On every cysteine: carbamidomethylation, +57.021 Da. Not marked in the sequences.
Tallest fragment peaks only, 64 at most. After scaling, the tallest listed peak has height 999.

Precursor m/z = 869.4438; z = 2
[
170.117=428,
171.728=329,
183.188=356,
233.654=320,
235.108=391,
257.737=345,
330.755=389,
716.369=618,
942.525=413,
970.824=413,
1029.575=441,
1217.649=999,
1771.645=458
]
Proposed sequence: YAGTGASTSLLGNLEAGR, 0.90
Modifications: none | Chemical formula: C73H120N22O27 | Calculated monoisotopic mass: 1736.8693 Da
Annotation:
b2: 235.11
y7: 716.37
y10: 1029.58
y12: 1217.65

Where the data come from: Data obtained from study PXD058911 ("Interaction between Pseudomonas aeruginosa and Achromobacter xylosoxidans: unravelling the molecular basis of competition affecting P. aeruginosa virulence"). Species in the dataset: Pseudomonas aeruginosa and Achromobacter xylosoxidans. Cleaved with trypsin. Spectrometer: Q Exactive HF.